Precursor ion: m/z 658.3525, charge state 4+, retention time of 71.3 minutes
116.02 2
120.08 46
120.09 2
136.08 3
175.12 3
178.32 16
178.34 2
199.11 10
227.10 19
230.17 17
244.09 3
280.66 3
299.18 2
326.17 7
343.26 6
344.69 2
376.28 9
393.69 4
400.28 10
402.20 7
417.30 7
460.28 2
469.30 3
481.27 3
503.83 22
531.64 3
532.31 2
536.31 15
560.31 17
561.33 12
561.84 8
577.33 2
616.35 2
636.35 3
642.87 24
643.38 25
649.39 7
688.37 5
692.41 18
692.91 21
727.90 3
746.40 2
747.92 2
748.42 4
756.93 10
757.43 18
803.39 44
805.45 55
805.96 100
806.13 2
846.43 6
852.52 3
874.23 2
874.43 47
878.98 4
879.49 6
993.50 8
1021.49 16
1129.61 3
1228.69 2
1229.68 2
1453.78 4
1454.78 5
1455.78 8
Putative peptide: (+229.16)-LGC(+57.02)QDAFPEVYDK(+229.16)IC(+57.02)K(+229.16) (prob. 0.99)
PTMs: a TMT 6/10/11-plex tag on the N-terminus, carbamidomethylation on C3, a TMT 6/10/11-plex tag on K13, carbamidomethylation on C15 and a TMT 6/10/11-plex tag on K16 | Monoisotopic mass: 2629.3853 Da | Bonds covered: 14 of 15 | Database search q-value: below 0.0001 | From protein: Delta(24)-sterol reductase (DHCR24, Q15392) | Residues: 497-512 | Organism: Homo sapiens
Peak annotations: y1 (376.28), y2 (536.31), y3 (649.39), y4^2 (503.83), y6^2 (642.87), y7^2 (692.41), y8^2 (756.93), y9^2 (805.45), y10^2 (878.98), b1 (343.26), b2 (400.28), b3 (560.31), b4 (688.37), b5 (803.39), b6 (874.43), b7 (1021.49), y8-H2O^2 (747.92), y8-NH3^2 (748.42), a3 (532.31), a6 (846.43), a7 (993.50), int(PE-CO) (199.11), int(PE) (227.10), int(QD) (244.09), int(PEV) (326.17), int(YDK(+229.16)) (636.35), immonium F (120.08), immonium Y (136.08), tag ion (230.17), y6^2 M+1 (643.38), y7^2 M+1 (692.91), y8^2 M+1 (757.43), y9^2 M+1 (805.96), y10^2 M+1 (879.49)

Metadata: Material from Homo sapiens was analysed. enzyme=trypsin. Which instrument and fragmentation? Orbitrap Fusion Lumos and HCD.